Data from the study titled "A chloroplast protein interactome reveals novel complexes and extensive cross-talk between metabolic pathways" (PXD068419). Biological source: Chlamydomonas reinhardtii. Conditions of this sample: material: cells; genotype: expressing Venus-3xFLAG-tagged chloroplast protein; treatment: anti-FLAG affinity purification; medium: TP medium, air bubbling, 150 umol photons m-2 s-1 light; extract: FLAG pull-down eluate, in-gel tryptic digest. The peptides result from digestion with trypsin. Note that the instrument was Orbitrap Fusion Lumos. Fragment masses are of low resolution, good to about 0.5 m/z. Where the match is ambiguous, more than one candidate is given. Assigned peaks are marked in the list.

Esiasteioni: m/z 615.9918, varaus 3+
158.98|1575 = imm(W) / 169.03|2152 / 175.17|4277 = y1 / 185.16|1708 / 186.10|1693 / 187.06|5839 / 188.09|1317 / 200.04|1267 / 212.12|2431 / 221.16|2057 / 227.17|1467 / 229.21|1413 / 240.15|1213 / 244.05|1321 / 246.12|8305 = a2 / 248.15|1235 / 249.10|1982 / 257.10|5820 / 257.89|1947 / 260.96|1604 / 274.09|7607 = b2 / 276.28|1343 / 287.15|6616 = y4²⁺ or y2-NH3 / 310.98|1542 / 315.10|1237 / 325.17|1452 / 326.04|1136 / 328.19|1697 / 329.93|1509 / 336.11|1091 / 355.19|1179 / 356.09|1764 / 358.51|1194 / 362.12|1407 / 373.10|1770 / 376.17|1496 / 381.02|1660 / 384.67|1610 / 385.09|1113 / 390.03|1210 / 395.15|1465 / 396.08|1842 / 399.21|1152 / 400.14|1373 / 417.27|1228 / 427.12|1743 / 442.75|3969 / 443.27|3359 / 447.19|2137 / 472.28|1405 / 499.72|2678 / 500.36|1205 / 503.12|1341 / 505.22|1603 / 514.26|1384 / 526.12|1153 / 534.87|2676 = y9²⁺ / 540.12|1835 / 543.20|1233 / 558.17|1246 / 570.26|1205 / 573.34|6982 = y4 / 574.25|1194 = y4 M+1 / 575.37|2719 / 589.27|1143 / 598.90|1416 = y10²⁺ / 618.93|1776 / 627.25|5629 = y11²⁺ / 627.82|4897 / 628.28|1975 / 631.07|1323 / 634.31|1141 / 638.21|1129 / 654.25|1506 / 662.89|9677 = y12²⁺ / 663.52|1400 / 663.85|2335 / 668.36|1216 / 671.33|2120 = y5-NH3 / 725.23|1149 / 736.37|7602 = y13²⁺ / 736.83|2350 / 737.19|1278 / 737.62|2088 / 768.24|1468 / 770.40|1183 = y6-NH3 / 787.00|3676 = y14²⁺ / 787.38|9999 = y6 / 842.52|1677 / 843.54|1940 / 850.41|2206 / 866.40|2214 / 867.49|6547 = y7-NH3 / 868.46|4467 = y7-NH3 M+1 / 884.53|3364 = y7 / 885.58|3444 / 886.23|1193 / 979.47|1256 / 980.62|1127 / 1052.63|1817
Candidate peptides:
- SWTFAGQALPVDLRER - 99%
PTMs: none | Elemental formula: C83H128N24O24 | Error: +0.1 ppm | Bond coverage: 10 of 15 | Taxon: Chlamydomonas reinhardtii | Observed mass: 1844.954 Da | Stretches of unproven order: S1-W2, A8-L9, V11-D12, L13-E15